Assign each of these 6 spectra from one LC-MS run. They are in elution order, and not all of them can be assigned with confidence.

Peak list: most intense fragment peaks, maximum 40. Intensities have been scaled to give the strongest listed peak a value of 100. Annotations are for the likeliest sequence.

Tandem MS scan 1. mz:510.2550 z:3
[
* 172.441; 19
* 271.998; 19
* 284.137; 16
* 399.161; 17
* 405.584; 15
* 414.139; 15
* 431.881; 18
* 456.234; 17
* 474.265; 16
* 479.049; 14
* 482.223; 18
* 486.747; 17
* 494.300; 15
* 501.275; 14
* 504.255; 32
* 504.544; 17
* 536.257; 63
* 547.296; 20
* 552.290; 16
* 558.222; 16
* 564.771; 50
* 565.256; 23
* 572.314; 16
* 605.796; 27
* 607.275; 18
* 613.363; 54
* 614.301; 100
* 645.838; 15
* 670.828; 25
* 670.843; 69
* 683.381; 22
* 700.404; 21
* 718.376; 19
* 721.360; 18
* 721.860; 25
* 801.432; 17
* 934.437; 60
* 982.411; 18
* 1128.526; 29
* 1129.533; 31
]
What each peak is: {"y(16)^2": 614.301, "b(14)^2": 536.257, "b(15) +G": 1128.526, "b(15)^2": 564.771, "y(16)-NH3^2": 605.796, "b(3)-NH3": 284.137, "p-NH3^3": 504.255, "b(15) 13C": 1129.533}
Interpretation: SGRGTGRGGGGGGGGGAPR picked at isotope +1, 0.60

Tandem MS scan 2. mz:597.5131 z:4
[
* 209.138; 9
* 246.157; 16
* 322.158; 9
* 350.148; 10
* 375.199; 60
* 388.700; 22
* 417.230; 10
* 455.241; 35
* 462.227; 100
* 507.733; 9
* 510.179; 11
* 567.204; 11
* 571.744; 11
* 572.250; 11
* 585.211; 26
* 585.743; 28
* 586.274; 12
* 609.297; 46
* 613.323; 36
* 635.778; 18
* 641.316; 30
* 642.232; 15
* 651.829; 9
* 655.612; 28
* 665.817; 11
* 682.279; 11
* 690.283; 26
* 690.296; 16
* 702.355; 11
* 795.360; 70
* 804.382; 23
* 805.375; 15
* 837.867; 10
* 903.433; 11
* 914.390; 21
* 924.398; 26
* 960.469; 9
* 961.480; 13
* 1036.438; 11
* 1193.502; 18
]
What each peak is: no ion series assigned
Interpretation: no peptide assigned

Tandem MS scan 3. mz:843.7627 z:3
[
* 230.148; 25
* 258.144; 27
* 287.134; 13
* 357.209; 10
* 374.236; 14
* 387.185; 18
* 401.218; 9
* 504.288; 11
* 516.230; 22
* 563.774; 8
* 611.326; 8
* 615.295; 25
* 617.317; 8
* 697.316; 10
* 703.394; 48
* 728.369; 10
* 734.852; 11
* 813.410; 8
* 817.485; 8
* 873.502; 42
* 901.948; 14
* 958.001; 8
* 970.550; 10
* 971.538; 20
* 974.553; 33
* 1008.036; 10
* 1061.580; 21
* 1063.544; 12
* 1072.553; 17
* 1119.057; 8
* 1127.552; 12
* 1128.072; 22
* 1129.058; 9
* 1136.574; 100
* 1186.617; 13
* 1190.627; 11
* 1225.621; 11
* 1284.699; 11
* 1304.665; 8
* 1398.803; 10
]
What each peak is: {"y(3) +QVK": 374.236, "y(6) +SLE": 703.394, "y(8) +GL": 873.502, "y(9) +T": 974.553, "y(10) +S": 1061.580, "y(11) +E": 1190.627, "y(12) +N": 1304.665, "y(18)^2": 958.001, "y(21)^2 +EEV": 1136.574, "b(2) +(+57.02)-TV": 258.144, "b(3) +E": 387.185, "b(4) +E": 516.230, "b(5) +V": 615.295, "b(6) +L": 728.369, "b(10)^2": 563.774, "b(11) +V": 1225.621, "b(13)^2 +NE": 734.852, "y(3)-NH3": 357.209, "y(20)-NH3^2": 1063.544, "y(21)-H2O^2": 1127.552, "y(21)-NH3^2": 1128.072, "a(2)": 230.148}
Interpretation: (+57.02)-TVEEVLGHFGVNESTGLSLEQVK, 0.65

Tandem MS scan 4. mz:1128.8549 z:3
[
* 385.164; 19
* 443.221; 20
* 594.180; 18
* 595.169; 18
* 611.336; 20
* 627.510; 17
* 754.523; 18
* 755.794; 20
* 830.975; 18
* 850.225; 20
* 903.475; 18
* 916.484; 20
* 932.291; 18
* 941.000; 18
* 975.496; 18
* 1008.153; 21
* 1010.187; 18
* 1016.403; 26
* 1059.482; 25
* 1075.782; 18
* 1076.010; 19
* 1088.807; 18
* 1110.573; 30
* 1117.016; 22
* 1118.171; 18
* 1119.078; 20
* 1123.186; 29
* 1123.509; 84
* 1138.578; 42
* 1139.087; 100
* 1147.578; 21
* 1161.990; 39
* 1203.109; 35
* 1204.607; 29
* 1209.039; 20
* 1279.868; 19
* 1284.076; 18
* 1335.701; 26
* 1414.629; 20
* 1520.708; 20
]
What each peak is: {"y(13)^2": 611.336, "y(15) +GG": 1335.701, "y(23)^2": 1138.578, "y(13)-NH3": 1204.607, "b(7)-H2O": 850.225, "p-NH3^3": 1123.186, "y(23)^2 13C": 1139.087}
Interpretation: ESESC(+57.02)DC(+57.02)LQGFQLTH(+57.02)SLGGGTGSGMGTLLISK, 0.15; else ESESC(+57.02)DC(+57.02)LQGFQLTHSLGGGTGSGM(+57.02)GTLLISK, 0.15; else (+57.02)-ESESC(+57.02)DC(+57.02)LQGFQLTHSLGGGTGSGMGTLLISK, 0.05
Positional isomers that this scan does not fully resolve.

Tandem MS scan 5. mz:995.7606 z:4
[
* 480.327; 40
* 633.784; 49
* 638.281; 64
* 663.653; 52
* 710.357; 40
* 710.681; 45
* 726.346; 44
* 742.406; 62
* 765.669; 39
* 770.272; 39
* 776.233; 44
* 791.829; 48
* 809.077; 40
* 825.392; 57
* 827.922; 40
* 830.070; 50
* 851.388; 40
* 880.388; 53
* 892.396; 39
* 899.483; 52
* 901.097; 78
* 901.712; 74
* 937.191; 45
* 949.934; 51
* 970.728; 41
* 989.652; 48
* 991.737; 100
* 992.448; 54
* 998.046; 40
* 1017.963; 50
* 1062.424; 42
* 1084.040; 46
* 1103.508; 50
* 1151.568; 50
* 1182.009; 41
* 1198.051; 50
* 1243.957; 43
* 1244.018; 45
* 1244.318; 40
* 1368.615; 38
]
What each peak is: no ion series assigned
Interpretation: none found

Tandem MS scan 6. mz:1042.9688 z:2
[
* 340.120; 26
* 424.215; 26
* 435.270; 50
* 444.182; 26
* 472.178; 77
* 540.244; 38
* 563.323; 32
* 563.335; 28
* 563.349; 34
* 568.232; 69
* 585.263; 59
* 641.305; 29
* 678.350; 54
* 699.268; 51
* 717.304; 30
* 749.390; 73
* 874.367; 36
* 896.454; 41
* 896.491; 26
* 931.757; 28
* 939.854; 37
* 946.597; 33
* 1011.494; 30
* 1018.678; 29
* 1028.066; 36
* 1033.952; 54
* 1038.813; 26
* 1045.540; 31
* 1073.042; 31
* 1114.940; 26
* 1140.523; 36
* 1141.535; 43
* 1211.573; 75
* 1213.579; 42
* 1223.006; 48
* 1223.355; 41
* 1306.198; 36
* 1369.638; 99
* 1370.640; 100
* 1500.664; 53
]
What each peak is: {"y(3) +FLR": 435.270, "y(4) +Q": 563.335, "y(5) +D": 678.350, "y(6) +A": 749.390, "y(7) +F": 896.454, "y(8) +D": 1011.494, "y(9) +E": 1140.523, "y(10) +A": 1211.573, "y(12) +GT": 1369.638, "y(13) +M": 1500.664, "b(4)": 472.178, "b(5) +L": 585.263, "b(8) +MGT": 874.367, "b(3)-NH3": 340.120, "b(5)-NH3": 568.232, "b(6)-NH3": 699.268, "a(4)": 444.182, "p-H2O^2": 1033.952, "y(9) 13C": 1141.535, "y(12) 13C": 1370.640}
Interpretation: (+57.02)-GQNDLMGTAEDFADQFLR, 0.75

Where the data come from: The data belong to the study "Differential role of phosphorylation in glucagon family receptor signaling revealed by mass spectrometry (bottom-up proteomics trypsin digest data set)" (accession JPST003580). This sample is of Homo sapiens origin. The sample: strain: FreeStyle 293-F; material: cells; treatment: vehicle (DMSO); time: 10 min. enzyme=trypsin.